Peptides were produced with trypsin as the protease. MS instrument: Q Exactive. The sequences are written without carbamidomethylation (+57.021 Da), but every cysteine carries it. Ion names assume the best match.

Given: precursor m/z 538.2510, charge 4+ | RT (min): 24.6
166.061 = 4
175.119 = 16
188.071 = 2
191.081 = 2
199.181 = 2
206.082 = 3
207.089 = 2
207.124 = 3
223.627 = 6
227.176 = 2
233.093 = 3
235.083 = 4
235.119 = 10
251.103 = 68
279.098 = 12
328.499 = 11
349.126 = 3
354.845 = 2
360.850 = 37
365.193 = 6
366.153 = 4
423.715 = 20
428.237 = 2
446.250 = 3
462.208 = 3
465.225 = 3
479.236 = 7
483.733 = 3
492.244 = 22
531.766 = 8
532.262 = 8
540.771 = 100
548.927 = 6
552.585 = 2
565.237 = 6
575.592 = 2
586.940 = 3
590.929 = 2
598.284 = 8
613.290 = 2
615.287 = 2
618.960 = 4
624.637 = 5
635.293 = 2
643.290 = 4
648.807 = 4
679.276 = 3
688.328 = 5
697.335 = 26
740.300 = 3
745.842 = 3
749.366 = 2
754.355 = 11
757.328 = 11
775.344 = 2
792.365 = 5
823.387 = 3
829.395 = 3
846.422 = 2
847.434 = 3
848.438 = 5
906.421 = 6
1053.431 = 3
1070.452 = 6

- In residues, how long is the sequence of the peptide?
  17 residues in total.

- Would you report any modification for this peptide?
  No modification to report.

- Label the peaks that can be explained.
  - y1 +R, 175.119
- y3 +RD, 446.250
- y3++, 223.627
- y6 +WVD, 846.422
- y6++, 423.715
- y7++ +H, 492.244
- y7+++, 328.499
- y8++ +P, 540.771
- y8+++, 360.850
- y9++ +D, 598.284
- y10++ +T, 648.807
- y11++ +P, 697.335
- y11+++, 465.225
- y12++ +N, 754.355
- y13+++ +H, 548.927
- y14+++ +N, 586.940
- y15+++ +L, 624.637
- b2 +DY, 279.098
- b5 +LNH, 643.290
- b6 +N, 757.328
- b9 +PTD, 1070.452
- y3-H2O, 428.237
- y6-NH3, 829.395
- y7-NH3++, 483.733
- y8-H2O++, 531.766
- y8-NH3++, 532.262
- y11-H2O++, 688.328
- b6-NH3, 740.300
- b9-NH3, 1053.431
- a2, 251.103
- a5, 615.287
- PH-CO internal, 207.124
- PH internal, 235.119
- LNH internal, 365.193
- NHN internal, 366.153
- LNHN internal, 479.236
- PHWVD internal, 635.293

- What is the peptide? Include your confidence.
  DYLNHNPTDPHWVDRDR, 99%

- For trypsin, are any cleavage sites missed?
  It contains 1, located after R15.

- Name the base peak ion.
  The m/z 540.771 peak is y8++, meaning the last 8 residues (PHWVDRDR), charge 2+.

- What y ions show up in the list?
  y1, y3, y6, y7, y8, y9, y10, y11, y12, y13, y14 and y15.